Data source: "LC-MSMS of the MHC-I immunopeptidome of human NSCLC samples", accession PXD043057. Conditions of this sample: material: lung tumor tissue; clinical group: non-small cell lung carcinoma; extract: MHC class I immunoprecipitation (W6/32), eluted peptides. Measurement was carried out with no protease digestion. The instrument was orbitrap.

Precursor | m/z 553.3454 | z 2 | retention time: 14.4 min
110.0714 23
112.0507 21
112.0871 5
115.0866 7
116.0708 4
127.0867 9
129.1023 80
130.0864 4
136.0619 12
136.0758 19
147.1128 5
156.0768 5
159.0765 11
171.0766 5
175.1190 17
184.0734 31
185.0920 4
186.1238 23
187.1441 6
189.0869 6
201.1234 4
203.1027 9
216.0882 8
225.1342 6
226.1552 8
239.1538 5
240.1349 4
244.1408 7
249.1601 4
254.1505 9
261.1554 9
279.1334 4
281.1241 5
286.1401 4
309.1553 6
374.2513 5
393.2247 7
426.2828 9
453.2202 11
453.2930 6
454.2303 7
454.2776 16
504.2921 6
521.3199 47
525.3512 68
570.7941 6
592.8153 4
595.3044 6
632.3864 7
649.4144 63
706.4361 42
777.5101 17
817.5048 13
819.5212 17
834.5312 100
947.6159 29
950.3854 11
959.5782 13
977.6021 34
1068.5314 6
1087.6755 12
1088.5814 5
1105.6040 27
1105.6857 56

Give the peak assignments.
- 147.1128: y1 +K
- 374.2513: y3 +AR
- 521.3199: y4 +F
- 649.4144: y5 +K
- 777.5101: y6 +K
- 834.5312: y7 +G
- 947.6159: y8 +I
- 159.0765: b2 +GT
- 959.5782: b9
- 129.1023: y1-18
- 130.0864: y1-17
- 504.2921: y4-17
- 632.3864: y5-17
- 817.5048: y7-17
- 254.1505: b3-18
- 1105.6857: precursor
- 112.0871: immonium R-17

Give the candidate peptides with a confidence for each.
GTIGKKFARK (firm)

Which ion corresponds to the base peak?
You are looking at y7 at m/z 834.5312, which corresponds to the last 7 residues (GKKFARK), charge 1+.

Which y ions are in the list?
y1, y3, y4, y5, y6, y7 and y8.

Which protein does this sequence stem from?
M-phase phosphoprotein 6 (MPHOSPH6, Q99547), residues 123 to 132.

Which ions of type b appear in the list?
b2 and b9.